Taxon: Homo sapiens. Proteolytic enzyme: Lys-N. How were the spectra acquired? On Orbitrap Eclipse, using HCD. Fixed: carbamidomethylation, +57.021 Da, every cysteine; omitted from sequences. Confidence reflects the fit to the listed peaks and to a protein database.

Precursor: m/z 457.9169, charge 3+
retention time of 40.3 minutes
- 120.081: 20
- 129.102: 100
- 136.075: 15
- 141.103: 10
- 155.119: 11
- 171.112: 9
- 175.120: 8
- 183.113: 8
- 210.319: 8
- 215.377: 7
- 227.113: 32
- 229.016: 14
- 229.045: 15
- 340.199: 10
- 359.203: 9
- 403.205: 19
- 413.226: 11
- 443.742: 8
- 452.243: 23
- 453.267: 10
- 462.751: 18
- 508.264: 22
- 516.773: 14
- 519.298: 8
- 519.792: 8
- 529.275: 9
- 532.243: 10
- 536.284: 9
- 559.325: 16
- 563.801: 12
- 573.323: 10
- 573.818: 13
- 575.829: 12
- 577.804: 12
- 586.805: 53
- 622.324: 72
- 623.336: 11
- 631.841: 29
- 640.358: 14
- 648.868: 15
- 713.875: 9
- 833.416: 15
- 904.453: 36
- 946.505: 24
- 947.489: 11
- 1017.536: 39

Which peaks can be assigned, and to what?
imm F: 120.081
b2-NH3: 183.113
y2: 227.113
y3: 340.199
b8-NH3²⁺: 443.742
parent-NH3³⁺: 452.243
y8²⁺: 462.751
b9-NH3²⁺: 508.264
b9²⁺: 516.773
y9²⁺: 536.284
b10²⁺: 573.323
y10-H2O²⁺: 577.804
y10²⁺: 586.805
y11²⁺: 622.324

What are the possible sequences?
KATFERGLELHA
Match confidence: high
Could also be: n/a

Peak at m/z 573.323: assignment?
m/z 573.323, ion b10²⁺, the first 10 residues (KATFERGLEL), charge 2+.

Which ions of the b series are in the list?
b9 and b10.

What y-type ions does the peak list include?
y2, y3, y8, y9, y10 and y11.